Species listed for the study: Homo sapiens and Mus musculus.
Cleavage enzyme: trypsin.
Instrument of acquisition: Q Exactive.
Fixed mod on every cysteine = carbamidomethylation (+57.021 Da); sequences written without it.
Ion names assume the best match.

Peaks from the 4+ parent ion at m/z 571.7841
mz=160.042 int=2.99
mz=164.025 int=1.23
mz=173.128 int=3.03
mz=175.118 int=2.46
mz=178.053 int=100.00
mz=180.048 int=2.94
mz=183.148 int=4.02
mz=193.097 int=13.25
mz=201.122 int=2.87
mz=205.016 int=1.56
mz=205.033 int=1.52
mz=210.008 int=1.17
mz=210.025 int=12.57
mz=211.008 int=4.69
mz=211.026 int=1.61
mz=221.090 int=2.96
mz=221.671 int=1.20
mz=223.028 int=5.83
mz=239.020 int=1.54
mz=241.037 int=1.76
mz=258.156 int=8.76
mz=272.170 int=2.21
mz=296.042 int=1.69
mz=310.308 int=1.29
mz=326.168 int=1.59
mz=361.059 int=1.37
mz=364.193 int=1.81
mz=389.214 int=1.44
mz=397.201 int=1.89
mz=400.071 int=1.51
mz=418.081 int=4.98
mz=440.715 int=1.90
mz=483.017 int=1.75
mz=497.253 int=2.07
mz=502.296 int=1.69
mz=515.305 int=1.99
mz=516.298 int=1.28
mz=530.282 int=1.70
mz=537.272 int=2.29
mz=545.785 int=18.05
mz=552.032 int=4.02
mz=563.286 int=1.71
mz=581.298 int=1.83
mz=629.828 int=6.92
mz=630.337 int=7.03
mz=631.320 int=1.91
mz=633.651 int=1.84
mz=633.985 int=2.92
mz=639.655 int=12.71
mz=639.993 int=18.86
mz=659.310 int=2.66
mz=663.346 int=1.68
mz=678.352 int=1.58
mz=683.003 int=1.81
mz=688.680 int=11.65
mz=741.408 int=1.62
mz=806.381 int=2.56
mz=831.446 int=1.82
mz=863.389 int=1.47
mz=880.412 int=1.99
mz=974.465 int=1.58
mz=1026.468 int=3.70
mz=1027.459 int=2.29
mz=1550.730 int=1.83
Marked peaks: 639.99 y(16)+++ isotope | 545.79 y(9)++ | 193.10 a(2) | 639.66 y(16)+++ | 688.68 y(17)+++ | 258.16 y(4)++ | 630.34 y(5) | 629.83 y(11)++ | 1026.47 b(8) | 221.09 b(2) | 659.31 int. PRFEE | 175.12 y(1) | 537.27 y(9)-NH3++ | 272.17 y(2) | 497.25 y(8)++ | 515.31 y(4) | 880.41 y(7) | 440.72 y(7)++ | 397.20 y(6)++ | 581.30 y(10)++ | 364.19 y(9)+++ | 863.39 y(7)-NH3
Candidate: GYFPRFEEPAPLSYDSRPR (confidence 99%)
Calculated mass: 2283.1073 Da
Intensity explained: 39%
Cleavages seen: 12 of 18
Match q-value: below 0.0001